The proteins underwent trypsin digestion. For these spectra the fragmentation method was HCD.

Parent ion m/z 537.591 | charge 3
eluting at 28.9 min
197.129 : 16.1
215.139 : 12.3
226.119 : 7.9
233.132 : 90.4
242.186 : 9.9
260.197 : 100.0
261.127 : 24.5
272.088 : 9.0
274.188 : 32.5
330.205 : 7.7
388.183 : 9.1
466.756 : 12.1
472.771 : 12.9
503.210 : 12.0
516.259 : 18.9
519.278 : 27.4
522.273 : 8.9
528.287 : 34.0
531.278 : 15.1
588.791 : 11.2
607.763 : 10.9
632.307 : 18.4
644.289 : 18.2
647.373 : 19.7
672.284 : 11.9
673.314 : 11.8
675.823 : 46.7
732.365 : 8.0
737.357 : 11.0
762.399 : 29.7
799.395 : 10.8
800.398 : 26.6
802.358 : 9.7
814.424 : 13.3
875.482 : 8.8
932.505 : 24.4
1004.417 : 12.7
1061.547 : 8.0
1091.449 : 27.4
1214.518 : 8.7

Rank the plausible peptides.
M(ox)LSSDEGLDKSGDLK
Confidence: 0.99

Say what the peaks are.
197.13 b2-CH4SO; 233.13 a2; 242.19 y2-H2O; 260.20 y2; 261.13 b2; 388.18 int(DKSG); 466.76 y9++; 516.26 precursor-CH4SO+++; 519.28 y5; 522.27 y10-H2O++; 531.28 y10++; 588.79 y11++; 632.31 y12++; 647.37 y6; 672.28 b7-CH4SO; 675.82 y13++; 732.37 y14++; 762.40 y7; 875.48 y8; 932.51 y9; 1061.55 y10

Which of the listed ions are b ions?
b2.

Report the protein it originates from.
Chaperone protein HtpG (htpG, Q8KE61), residues 55 to 69.

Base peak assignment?
At m/z 260.197 the ion is y2, which denotes the last 2 residues (LK), charge 1+.